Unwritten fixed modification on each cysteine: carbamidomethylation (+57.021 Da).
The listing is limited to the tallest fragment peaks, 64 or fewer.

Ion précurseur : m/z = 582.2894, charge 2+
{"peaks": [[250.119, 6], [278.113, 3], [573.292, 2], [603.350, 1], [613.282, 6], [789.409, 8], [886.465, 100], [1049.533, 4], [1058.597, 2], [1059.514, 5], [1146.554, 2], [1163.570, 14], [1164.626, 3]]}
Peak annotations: 603.350 = y_4+, 789.409 = y_6+, 886.465 = y_7+, 1049.533 = y_8+, 278.113 = b_2+, 250.119 = a_2+, 573.292 = parent-H2O++, 1163.570 = parent+, 613.282 = int. PGEK(+86.04)D
Call: NYPGEK(+86.04)DVR
Estimated confidence: 0.85
Other candidates: none in contention
PTMs: hydroxyisobutyrylation on K6 | Elemental formula: C50H78N14O18 | Mass error: +2.1 ppm | Share of listed intensity explained: 92% | Bond coverage: 4 of 8 | Protein match: Sushi domain-containing protein 2 (Susd2, Q9DBX3) | Protein's organism: Mus musculus

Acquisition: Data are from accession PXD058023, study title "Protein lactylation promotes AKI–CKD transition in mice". This one is from Mus musculus. Sample details: material: kidney. Protease: trypsin. The instrument in this experiment was timsTOF Pro. Where isotope peaks gave a fragment's charge, it was converted to its singly charged m/z.